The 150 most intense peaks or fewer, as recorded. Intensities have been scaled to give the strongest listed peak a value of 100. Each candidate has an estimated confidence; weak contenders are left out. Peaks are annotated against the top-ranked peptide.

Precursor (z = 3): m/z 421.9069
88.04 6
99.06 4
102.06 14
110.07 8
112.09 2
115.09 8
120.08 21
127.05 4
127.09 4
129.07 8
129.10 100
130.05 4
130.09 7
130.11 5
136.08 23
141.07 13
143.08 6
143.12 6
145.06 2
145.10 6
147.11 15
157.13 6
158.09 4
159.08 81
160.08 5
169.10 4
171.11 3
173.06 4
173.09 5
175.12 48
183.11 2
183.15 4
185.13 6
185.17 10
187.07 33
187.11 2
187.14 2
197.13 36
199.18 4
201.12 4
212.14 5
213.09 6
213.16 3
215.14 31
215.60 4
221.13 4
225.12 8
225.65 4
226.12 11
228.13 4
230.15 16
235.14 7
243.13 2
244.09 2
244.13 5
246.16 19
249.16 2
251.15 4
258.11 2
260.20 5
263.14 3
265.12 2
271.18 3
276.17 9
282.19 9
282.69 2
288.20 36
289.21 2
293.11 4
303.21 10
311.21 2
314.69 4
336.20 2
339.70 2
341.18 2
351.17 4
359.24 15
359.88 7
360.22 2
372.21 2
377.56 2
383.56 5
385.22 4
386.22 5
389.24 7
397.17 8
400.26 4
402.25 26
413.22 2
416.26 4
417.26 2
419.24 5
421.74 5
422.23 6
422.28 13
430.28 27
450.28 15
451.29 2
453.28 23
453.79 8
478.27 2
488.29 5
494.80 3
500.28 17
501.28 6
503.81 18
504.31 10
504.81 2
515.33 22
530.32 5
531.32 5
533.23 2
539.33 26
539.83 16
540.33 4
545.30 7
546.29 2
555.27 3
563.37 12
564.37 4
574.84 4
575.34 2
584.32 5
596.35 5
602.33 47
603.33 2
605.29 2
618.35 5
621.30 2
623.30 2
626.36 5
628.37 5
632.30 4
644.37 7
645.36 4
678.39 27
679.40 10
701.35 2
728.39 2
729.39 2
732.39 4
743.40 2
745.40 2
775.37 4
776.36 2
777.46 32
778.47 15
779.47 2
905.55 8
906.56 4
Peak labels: y_1 +R = 175.12, y_2 +K = 303.21, y_3 +F = 450.28, y_3^2 = 225.65, y_4 +L = 563.37, y_4^2 = 282.19, y_5 +D = 678.39, y_5^2 = 339.70, y_6 +V = 777.46, y_6^2 = 389.24, y_7 +K = 905.55, y_7^2 = 453.28, y_8^2 +T = 503.81, y_8^3 = 336.20, y_9^2 +A = 539.33, y_9^3 = 359.88, y_10^2 +A = 574.84, y_10^3 = 383.56, b_2 +DA = 187.07, b_3 +A = 258.11, b_5^2 +TK = 244.13, b_7 +VD = 701.35, b_10^2 +LFK = 545.30, y_1-17 = 158.09, y_8-18^2 = 494.80, y_9-18^2 = 530.32, a_1 = 88.04, a_2 = 159.08, ATKV internal = 400.26, imm. R-17 = 112.09, imm. F = 120.08, a_2 isotope = 160.08, y_4^2 isotope = 282.69, y_9^3 isotope = 360.22, y_3 isotope = 451.29, y_7^2 isotope = 453.79, y_9^2 isotope = 539.83, y_9^2 2nd isotope = 540.33, y_10^2 isotope = 575.34, y_5 isotope = 679.40, y_6 isotope = 778.47, y_6 2nd isotope = 779.47, y_7 isotope = 906.56
Candidate sequences:
* DAATKVDLFKR - confident, 99%
Modified residues: none | Formula: C56H94N16O17 | Theoretical neutral mass: 1262.6983 Da | Precursor mass error: +0.5 ppm | Intensity explained: 37% | Bonds covered: 10 of 10 | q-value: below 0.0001 | From protein: Two component response regulator (FRAAL4532, Q0RH59) | Location: 201-211 | Residues whose order the peaks leave open: none

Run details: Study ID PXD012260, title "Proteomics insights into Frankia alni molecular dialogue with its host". Sample origin: Frankia alni ACN14a. Sample details: strain: ACN14a. Digestion was done with trypsin. MS used: Q Exactive.